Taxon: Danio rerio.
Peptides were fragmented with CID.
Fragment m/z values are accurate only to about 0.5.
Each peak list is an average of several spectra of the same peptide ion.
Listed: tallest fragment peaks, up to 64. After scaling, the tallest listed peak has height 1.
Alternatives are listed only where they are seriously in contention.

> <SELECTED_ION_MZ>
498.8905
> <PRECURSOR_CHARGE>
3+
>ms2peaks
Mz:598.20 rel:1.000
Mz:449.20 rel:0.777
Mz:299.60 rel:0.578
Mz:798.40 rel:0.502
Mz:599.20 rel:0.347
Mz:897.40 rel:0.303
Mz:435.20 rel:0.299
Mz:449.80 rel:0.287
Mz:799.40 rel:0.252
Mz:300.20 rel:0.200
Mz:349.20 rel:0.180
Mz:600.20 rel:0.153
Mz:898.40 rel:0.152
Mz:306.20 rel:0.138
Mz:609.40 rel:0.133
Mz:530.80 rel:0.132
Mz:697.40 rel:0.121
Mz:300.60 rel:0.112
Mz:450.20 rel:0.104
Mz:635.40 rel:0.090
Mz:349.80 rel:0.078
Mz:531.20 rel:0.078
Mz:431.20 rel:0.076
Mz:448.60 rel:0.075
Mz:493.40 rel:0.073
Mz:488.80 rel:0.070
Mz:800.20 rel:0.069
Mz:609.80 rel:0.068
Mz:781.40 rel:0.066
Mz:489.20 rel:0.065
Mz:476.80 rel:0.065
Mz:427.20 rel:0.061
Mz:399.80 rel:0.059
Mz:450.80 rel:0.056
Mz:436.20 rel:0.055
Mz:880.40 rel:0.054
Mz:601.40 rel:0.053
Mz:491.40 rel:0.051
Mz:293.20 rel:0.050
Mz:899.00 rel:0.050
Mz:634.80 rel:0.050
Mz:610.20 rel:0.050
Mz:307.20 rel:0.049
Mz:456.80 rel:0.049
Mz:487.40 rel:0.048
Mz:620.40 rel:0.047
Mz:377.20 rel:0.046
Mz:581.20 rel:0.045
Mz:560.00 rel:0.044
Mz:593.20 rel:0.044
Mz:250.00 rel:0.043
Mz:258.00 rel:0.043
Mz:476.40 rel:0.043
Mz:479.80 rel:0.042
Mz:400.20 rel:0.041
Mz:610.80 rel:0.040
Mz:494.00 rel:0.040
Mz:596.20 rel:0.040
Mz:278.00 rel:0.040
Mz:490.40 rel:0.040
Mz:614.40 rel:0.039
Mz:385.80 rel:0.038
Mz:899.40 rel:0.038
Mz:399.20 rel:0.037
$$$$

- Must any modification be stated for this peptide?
  No, none to report.

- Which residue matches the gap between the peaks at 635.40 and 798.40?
  Delta = 163.00; match: tyrosine (Y) (residue mass 163.06).

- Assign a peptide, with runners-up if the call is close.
  NYVEEYVYEMR 99%

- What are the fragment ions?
    299.60 y4(2+)
  306.20 y2
  349.20 a3 or y5(2+)
  377.20 b3
  435.20 y3
  436.20 y3 M+1
  449.20 b7(2+)
  489.20 b4-NH3
  530.80 b8(2+)
  598.20 y4
  599.20 y4 M+1
  609.40 y9(2+)
  635.40 b5
  697.40 y5
  798.40 b6
  799.40 b6 M+1
  897.40 b7
  898.40 b7 M+1

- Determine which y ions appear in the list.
  y2, y3, y4, y5 and y9.

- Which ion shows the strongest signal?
  Ion y4 is the peak at m/z 598.20: the last 4 residues (YEMR), charge 1+.